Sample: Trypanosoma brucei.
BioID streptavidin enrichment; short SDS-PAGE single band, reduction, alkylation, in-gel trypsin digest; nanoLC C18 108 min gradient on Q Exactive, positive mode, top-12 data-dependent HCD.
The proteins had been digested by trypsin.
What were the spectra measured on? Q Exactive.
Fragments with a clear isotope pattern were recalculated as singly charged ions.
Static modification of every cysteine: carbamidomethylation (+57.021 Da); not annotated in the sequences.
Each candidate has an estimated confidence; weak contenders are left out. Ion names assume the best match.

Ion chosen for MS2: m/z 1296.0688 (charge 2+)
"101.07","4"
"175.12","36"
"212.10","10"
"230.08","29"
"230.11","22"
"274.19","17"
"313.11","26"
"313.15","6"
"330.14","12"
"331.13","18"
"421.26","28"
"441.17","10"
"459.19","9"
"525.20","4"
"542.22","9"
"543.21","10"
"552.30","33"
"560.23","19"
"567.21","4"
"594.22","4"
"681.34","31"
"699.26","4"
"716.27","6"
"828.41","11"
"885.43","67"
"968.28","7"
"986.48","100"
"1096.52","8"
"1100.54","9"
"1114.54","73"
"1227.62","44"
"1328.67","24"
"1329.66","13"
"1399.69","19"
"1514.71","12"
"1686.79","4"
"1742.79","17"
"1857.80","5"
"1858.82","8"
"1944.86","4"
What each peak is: y1 (175.12), y2 (274.19), y3 (421.26), y4 (552.30), y5 (681.34), y6 (828.41), y7 (885.43), y8 (986.48), y9 (1114.54), y10 (1227.62), y11 (1328.67), y12 (1399.69), y15 (1686.79), y18 (1944.86), b2 (230.08), b3 (331.13), b4 (459.19), b5 (560.23), y9-18 (1096.52), b3-18 (313.11), b4-18 (441.17), b5-18 (542.22), b5-17 (543.21), internal-TQ-18 (212.10), internal-TQ (230.11), imm(Q) (101.07)
Top hit: DNTQTSSNGGN[Deamidated]DATLQTGFEMFVR
Estimated confidence: leaning
Not ruled out: DNTQTSSN[Deamidated]GGNDATLQTGFEMFVR (doubtful)
Protein: Uncharacterized protein (Tb03.48K5.60, Q582S6)
Position in protein: 46-69
Taxon: Trypanosoma brucei
Precursor neutral mass: 2590.123 Da